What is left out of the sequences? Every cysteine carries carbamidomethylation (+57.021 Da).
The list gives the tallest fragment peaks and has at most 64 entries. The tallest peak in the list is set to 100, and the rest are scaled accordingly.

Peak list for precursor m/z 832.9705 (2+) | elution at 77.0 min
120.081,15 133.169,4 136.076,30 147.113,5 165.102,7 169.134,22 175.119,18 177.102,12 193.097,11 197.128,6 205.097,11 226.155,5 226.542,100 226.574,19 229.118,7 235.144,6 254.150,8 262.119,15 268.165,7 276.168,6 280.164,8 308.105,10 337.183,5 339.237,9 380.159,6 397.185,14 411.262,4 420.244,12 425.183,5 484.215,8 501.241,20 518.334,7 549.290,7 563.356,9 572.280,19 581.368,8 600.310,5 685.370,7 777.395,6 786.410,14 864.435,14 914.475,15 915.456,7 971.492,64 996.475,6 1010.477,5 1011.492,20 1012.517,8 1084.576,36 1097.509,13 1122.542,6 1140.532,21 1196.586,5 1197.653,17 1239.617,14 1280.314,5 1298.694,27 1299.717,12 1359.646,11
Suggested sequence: LGPVTLLGQTIAPNDR 99%
Molecular formula: C73H125N21O23 | Order taken from the database: L1-P3, P13-D15
Identified fragments: 175.119 y1+, 501.241 y4+, 572.280 y5+, 685.370 y6+, 786.410 y7+, 914.475 y8+, 971.492 y9+, 1084.576 y10+, 1197.653 y11+, 1298.694 y12+, 268.165 b3+, 581.368 b6+, 484.215 y4-NH3+, 563.356 b6-H2O+, 254.150 internal-GPV, 411.262 internal-PVTL
Apparently also in the isolation window: GFGYVEFSDIETATK [z=2] - 147.113 y1+, 205.097 b2+, 262.119 b3+, 420.244 y4+, 425.183 b4+, 549.290 y5+, 777.395 y7+, 864.435 y8+, 1239.617 y11+

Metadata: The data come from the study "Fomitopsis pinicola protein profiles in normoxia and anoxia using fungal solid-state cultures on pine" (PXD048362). The sample analysed here came from Fomitopsis pinicola. The digestion used trypsin. The measurements were made on Orbitrap Exploris 480.